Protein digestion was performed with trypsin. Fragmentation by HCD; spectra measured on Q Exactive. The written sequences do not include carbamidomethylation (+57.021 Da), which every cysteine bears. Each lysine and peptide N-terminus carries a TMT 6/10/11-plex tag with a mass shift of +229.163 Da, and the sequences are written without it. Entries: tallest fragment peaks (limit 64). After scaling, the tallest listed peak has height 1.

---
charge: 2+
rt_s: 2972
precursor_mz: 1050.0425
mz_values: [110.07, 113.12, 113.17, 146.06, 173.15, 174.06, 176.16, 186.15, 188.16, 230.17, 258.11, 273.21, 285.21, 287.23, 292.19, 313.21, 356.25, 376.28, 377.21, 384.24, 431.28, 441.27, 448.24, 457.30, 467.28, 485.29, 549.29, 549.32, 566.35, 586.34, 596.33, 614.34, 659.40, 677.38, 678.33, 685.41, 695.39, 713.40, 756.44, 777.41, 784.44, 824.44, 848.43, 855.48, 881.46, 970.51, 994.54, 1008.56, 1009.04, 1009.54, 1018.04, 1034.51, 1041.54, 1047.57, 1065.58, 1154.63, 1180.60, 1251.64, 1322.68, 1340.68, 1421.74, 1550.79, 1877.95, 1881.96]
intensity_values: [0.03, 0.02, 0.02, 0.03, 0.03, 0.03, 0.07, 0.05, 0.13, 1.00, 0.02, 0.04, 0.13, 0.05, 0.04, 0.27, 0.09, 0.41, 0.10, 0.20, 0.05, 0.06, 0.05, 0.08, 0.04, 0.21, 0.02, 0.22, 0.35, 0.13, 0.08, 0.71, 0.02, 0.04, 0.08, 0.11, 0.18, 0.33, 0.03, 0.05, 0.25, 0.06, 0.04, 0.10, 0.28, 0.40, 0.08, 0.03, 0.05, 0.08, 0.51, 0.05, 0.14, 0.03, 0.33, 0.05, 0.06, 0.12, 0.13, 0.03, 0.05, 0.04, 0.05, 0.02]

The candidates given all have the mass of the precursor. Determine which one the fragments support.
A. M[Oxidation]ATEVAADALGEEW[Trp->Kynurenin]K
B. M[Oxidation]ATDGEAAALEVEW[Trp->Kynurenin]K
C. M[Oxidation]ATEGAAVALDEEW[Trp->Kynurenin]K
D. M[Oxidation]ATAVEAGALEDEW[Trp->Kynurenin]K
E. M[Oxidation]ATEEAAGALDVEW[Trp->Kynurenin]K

A fits best.

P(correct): 0.90
Peak identities: 376.28 = y1 +K | 566.35 = y2 +W[Trp->Kynurenin] | 695.39 = y3 +E | 824.44 = y4 +E | 881.46 = y5 +G | 994.54 = y6 +L | 1065.58 = y7 +A | 1180.60 = y8 +D | 1251.64 = y9 +A | 1322.68 = y10 +A | 1421.74 = y11 +V | 1550.79 = y12 +E | 377.21 = b1 +M[Oxidation] | 448.24 = b2 +A | 549.29 = b3 +T | 678.33 = b4 +E | 777.41 = b5 +V | 848.43 = b6 +A | 549.32 = y2-NH3 | 677.38 = y3-H2O | 1047.57 = y7-H2O | 384.24 = b2-CH4SO | 485.29 = b3-CH4SO | 614.34 = b4-CH4SO | 713.40 = b5-CH4SO | 784.44 = b6-CH4SO | 855.48 = b7-CH4SO | 970.51 = b8-CH4SO | 1041.54 = b9-CH4SO | 1154.63 = b10-CH4SO | 1018.04 = prec-CH4SO++ | 258.11 = internal-AAD | 230.17 = tag ion